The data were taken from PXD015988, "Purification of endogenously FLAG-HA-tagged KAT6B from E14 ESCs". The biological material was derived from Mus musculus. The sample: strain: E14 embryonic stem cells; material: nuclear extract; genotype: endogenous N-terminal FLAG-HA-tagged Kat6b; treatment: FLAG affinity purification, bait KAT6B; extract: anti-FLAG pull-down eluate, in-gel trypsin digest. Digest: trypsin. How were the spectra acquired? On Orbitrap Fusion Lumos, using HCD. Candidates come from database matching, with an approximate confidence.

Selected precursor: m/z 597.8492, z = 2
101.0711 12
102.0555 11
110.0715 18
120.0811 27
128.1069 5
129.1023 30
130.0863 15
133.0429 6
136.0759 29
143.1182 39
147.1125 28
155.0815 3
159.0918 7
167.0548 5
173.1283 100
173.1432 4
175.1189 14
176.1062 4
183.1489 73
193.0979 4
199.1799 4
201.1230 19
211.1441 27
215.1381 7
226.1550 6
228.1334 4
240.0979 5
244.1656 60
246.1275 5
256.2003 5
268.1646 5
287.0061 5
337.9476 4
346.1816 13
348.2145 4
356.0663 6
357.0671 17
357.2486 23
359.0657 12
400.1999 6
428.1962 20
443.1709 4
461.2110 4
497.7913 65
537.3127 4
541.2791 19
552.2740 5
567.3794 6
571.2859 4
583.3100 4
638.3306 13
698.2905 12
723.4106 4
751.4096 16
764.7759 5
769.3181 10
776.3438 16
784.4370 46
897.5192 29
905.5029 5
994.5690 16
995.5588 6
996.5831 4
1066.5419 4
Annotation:
147.1125  y1
244.1656  y2
357.2486  y3
567.3794  y5
784.4370  y7
897.5192  y8
994.5690  y9
497.7913  y9++
201.1230  b2
129.1023  y1-H2O
130.0863  y1-NH3
226.1550  y2-H2O
173.1283  a2
183.1489  internal IP-CO
211.1441  internal IP
268.1646  internal PLG
428.1962  internal PLGC[Carbamidomethyl]
638.3306  internal PLGC[Carbamidomethyl]PL
133.0429  immonium C(cam)
Putative peptide: SIPLGC[Carbamidomethyl]PLLPK
ID confidence: very strong
Calculated monoisotopic mass: 1193.6842 Da; Error: -0.3 ppm; Explained intensity: 59%; Bond coverage: 7 of 10; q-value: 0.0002; Source protein: A-kinase anchor protein 1, mitochondrial (Akap1, O08715); Organism: Mus musculus; Neutral mass: 1193.684 Da; Stretches of unproven order: S1-I2, G5-C6, P7-L8